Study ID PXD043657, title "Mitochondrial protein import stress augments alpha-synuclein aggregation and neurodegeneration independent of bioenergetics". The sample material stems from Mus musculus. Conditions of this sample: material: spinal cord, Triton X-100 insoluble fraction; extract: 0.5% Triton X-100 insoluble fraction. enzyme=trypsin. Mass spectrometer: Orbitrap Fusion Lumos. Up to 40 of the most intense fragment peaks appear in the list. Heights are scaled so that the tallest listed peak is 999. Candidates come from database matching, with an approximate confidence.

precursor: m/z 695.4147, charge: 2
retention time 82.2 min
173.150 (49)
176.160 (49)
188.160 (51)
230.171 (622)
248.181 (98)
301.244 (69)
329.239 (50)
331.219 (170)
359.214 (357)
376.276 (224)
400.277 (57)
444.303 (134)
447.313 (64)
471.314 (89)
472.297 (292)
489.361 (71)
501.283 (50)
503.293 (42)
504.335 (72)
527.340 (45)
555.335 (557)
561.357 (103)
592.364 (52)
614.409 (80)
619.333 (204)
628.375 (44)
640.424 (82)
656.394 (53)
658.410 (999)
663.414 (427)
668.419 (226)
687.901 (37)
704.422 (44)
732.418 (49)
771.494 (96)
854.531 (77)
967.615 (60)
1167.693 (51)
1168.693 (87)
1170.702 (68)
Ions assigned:
376.28: y1+
447.31: y2+
504.34: y3+
561.36: y4+
658.41: y5+
771.49: y6+
359.21: b1+
472.30: b2+
619.33: b3+
732.42: b4+
854.53: y7-CH4SO+
967.62: y8-CH4SO+
555.34: b3-CH4SO+
668.42: b4-CH4SO+
331.22: a1+
444.30: a2+
704.42: a4+
663.41: precursor-CH4SO++
230.17: tag ion
Peptide: [+229.1629]-ELM[+15.9949]IPGGAK[+229.1629]
Probability: 0.99
Explained intensity: 79% | Bonds covered: 8 of 8 | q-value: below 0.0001 | Protein's organism: Mus musculus | Order taken from the database: none